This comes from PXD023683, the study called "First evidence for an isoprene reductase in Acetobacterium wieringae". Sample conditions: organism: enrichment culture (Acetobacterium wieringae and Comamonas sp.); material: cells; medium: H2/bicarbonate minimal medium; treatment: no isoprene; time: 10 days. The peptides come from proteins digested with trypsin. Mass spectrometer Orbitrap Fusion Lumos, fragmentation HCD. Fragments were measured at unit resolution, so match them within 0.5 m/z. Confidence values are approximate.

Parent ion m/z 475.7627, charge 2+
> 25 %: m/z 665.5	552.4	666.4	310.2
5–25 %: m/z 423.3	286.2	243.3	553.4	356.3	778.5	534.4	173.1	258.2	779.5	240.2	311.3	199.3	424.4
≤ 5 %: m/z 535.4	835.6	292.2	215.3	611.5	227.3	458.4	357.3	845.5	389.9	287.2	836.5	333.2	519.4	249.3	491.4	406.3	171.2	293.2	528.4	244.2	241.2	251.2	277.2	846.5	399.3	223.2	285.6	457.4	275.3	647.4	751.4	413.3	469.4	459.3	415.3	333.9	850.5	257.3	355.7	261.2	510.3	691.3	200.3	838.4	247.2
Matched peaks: 310.2 -> y2, 423.3 -> y3, 552.4 -> y4, 665.5 -> y5, 333.2 -> y5^2, 778.5 -> y6, 389.9 -> y6^2, 835.6 -> y7, 173.1 -> b2, 286.2 -> b3, 528.4 -> b5, 292.2 -> y2-H2O, 406.3 -> y3-NH3, 534.4 -> y4-H2O, 258.2 -> a3, 424.4 -> y3+i, 553.4 -> y4+i, 666.4 -> y5+i, 779.5 -> y6+i, 836.5 -> y7+i
Peptide matches:
  DGLIEIYK (prob. 0.99)
Mods: none
Mass error: -1.3 ppm
Share of listed intensity explained: 73%
Cleavages seen: 6 of 7
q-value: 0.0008